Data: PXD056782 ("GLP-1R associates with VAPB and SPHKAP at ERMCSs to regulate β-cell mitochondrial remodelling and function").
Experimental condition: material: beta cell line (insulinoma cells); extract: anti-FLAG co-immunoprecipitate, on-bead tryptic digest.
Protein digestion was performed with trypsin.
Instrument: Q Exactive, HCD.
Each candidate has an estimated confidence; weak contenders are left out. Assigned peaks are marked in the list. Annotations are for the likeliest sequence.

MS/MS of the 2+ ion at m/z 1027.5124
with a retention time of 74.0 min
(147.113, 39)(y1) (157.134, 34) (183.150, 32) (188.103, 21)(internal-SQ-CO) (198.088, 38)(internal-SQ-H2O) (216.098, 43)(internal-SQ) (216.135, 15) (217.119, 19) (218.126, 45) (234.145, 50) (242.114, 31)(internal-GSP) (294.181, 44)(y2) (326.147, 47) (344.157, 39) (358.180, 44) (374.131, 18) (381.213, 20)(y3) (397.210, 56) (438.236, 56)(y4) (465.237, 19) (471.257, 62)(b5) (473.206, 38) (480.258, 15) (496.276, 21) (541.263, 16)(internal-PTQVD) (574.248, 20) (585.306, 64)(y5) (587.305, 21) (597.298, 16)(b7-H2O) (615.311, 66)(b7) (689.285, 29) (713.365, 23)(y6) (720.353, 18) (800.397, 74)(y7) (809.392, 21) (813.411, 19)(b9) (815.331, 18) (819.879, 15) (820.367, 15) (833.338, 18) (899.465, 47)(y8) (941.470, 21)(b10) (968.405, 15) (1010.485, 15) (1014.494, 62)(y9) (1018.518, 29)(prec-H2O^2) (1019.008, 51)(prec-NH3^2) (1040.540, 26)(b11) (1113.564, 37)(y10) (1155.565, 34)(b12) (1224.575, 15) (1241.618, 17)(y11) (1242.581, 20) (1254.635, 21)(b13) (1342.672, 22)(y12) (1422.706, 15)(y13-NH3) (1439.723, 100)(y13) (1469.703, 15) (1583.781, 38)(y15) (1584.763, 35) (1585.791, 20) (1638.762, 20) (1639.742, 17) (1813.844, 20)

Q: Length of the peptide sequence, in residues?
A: Number of residues: 20.

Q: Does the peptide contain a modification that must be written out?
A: No, nothing to report.

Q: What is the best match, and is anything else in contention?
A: KLGGDGSPTQVDVSQFGSFK, probability 99%

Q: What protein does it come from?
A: Microtubule-associated protein 1B (Map1b, P15205), residues 1488 to 1507.